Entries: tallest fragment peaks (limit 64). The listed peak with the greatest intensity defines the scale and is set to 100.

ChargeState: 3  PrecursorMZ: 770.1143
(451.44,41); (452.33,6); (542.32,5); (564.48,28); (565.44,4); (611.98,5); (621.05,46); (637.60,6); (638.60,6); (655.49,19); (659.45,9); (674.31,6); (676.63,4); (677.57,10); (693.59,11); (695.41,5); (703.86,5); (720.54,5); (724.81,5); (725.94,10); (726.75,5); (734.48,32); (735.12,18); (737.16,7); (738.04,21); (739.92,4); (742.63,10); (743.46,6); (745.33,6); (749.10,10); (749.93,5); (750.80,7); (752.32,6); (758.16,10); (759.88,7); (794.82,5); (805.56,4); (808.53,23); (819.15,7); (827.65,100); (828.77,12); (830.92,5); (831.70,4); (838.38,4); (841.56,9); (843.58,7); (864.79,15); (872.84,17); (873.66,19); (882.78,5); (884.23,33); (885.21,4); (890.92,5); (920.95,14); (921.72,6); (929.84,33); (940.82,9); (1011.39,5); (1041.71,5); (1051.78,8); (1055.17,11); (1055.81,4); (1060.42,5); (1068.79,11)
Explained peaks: 451.44 -> y1 | 452.33 -> y1 13C | 542.32 -> b5 | 564.48 -> y2 | 565.44 -> y2 13C | 621.05 -> y5++ | 655.49 -> b6 | 677.57 -> y6++ | 693.59 -> y3 | 734.48 -> y7++ | 808.53 -> y4 or b11++ | 827.65 -> y8++ | 841.56 -> b7 | 884.23 -> y9++ | 929.84 -> b13++ | 940.82 -> y10++ | 1055.17 -> y12++ | 1068.79 -> b9
ID: AQNDLIWNIK[TMTpro]DELK[TMTpro] - 0.99
Monoisotopic mass: 2307.3084 Da
Precursor mass error: +5.5 ppm
Species: Homo sapiens
Observed mass: 2307.321 Da
Order not shown by the fragments: A1-Q2, N3-D4, K10-D11

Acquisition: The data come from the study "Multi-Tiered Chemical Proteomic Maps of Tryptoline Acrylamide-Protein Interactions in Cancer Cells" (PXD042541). Origin (species): Homo sapiens. Experimental condition: strain: Ramos; material: cells. Proteins were subjected to digestion with trypsin. Fragmentation was done with CID. Fragments were measured at unit resolution, so match them within 0.5 m/z.